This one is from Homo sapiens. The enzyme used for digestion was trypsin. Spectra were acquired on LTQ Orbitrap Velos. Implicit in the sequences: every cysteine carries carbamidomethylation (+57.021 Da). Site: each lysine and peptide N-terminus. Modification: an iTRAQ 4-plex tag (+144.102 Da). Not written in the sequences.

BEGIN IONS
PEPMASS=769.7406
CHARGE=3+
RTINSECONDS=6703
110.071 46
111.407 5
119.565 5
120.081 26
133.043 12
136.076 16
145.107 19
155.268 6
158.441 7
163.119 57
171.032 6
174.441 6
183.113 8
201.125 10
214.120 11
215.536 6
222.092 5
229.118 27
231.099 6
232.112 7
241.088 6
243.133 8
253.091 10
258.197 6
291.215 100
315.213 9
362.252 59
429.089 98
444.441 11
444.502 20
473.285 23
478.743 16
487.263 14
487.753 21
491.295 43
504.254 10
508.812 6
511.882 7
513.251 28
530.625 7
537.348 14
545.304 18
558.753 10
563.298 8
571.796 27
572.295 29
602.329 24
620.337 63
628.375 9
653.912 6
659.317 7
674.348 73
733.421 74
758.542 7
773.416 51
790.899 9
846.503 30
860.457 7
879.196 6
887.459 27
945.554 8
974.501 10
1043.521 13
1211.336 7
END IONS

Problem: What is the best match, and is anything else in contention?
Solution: LTGEEVNSCVEVLLEEAK, 99%

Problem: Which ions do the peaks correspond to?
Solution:
m/z 291.215: y1 +K
m/z 362.252: y2 +A
m/z 491.295: y3 +E
m/z 620.337: y4 +E
m/z 733.421: y5 +L
m/z 846.503: y6 +L
m/z 258.197: b1 +L
m/z 545.304: b4 +TGE
m/z 674.348: b5 +E
m/z 773.416: b6 +V
m/z 887.459: b7 +N
m/z 473.285: y3-H2O
m/z 602.329: y4-H2O
m/z 201.125: internal EV-CO
m/z 214.120: internal VN
m/z 229.118: internal EV
m/z 243.133: internal LE
m/z 133.043: imm(C(cam))

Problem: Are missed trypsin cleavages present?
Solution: None present.

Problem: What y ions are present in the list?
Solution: y1, y2, y3, y4, y5 and y6.